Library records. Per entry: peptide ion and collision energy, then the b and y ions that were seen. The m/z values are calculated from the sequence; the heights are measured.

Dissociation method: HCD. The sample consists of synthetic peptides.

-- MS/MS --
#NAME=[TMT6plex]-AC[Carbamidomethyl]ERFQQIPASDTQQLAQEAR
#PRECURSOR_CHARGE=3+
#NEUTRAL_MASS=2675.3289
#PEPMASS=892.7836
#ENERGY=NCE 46
m/z (Th)|Abundance %|Ion
1414.6921|18|y13
1317.6393|3|y12
1262.6514|6|b8
1246.6022|8|y11
1159.5702|3|y10
1149.5673|14|b7
1108.5564|3|y19(2+)
1044.5432|32|y9
1021.5087|16|b6
943.4955|9|y8
931.4568|3|b14(2+)
893.4501|15|b5
867.4276|7|b13(2+)
816.9037|34|b12(2+)
815.4370|10|y7
759.3903|7|b11(2+)
746.3817|9|b4
715.8742|11|b10(2+)
687.3784|22|y6
680.3557|11|b9(2+)
631.8293|36|b8(2+)
590.2806|46|b3
575.2872|92|b7(2+)
574.2944|29|y5
511.2580|37|b6(2+)
503.2572|21|y4
461.2380|53|b2
447.2287|8|b5(2+)
375.1987|10|y3
373.6945|40|b4(2+)
301.2073|43|b1
246.1561|100|y2
175.1190|95|y1

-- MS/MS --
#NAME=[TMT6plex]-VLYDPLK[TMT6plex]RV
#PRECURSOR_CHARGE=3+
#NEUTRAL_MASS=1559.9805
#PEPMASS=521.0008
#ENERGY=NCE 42
m/z (Th)|Abundance %|Ion
841.5821|2|y5
720.4130|38|b4
616.8818|2|y8(2+)
605.3860|7|b3
442.3227|18|b2
421.2947|100|y5(2+)
372.7683|4|y4(2+)
329.2386|22|b1
274.1874|1|y2

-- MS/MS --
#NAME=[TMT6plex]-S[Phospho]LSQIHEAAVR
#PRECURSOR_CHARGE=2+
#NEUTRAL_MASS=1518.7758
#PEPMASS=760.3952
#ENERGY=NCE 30
m/z (Th)|Abundance %|Ion
1345.6715|6|b10
1123.6218|53|y10
1104.5288|7|b7
1010.5378|48|y9
975.4862|10|b6
923.5057|24|y8
838.4273|20|b5
795.4471|33|y7
725.3433|9|b4
682.3631|64|y6
673.3394|6|b10(2+)
623.8052|38|b9(2+)
588.2866|18|b8(2+)
552.7681|17|b7(2+)
545.3042|26|y5
510.2526|5|b2
488.2467|11|b6(2+)
416.2616|88|y4
397.1686|57|b1
345.2245|15|y3
274.1874|13|y2
175.1190|100|y1

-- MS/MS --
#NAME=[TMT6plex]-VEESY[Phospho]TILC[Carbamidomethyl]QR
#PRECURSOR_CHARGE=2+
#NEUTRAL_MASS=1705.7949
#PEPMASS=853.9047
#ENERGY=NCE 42
m/z (Th)|Abundance %|Ion
1378.5708|7|y10
1249.5283|2|y9
1244.6013|6|b8
1131.5172|14|b7
1120.4857|10|y8
1018.4332|34|b6
917.3855|27|b5
790.4240|13|y6
689.3763|16|y5
674.3558|47|b4
587.3238|59|b3
576.2922|39|y4
463.2082|48|y3
458.2812|74|b2
345.1918|2|y5(2+)
329.2386|97|b1
303.1775|37|y2
175.1190|100|y1